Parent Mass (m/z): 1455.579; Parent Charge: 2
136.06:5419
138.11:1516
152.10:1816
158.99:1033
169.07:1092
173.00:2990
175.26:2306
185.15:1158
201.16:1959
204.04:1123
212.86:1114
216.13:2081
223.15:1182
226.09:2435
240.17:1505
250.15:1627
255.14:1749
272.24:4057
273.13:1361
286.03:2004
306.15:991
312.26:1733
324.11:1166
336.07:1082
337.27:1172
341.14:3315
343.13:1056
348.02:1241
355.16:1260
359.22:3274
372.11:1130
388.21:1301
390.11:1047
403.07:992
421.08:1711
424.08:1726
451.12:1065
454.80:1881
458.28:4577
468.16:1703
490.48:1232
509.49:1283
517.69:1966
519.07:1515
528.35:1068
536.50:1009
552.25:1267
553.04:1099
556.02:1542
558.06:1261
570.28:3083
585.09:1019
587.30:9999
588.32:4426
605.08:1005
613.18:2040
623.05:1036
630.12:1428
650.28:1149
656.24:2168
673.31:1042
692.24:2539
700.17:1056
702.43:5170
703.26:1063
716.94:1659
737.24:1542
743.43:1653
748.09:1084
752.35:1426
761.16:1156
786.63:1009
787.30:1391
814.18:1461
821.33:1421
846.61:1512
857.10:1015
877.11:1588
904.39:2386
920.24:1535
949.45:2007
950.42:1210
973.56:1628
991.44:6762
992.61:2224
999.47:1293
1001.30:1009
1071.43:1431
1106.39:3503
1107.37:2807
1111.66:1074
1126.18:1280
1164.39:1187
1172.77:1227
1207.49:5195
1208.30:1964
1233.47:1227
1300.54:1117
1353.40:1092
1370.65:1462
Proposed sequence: no confident match

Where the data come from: Source organism: Mus musculus. For these measurements the instrument was Orbitrap Fusion Lumos. Low-resolution MS/MS; allow 0.5 m/z on fragment masses.